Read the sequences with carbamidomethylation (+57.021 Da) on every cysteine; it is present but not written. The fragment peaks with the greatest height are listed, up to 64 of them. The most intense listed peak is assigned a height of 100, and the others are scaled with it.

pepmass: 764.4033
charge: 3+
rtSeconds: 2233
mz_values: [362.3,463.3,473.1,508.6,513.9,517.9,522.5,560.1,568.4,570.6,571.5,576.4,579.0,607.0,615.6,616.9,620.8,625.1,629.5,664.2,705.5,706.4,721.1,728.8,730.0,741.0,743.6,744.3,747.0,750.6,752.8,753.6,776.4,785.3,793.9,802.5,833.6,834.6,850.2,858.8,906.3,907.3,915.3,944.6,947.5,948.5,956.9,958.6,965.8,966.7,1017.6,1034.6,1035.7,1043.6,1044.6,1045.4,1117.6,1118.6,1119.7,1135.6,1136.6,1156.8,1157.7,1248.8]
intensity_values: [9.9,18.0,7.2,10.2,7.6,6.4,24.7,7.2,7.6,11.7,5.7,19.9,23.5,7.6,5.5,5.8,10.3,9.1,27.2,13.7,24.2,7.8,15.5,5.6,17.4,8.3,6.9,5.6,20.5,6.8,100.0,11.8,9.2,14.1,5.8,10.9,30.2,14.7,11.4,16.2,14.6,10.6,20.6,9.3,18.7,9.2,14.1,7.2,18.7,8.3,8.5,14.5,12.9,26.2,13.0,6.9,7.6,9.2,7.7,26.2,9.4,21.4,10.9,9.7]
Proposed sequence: not identified
Neutral mass: 2290.188 Da

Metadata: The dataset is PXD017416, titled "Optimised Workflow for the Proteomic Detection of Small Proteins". The analysed material came from Bacillus subtilis subsp. subtilis str. 168. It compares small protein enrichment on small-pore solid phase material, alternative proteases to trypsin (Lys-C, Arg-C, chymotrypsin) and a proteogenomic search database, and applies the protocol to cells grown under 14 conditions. Enzyme: trypsin. Note that fragmentation was by CID. Fragment masses are of low resolution, good to about 0.5 m/z.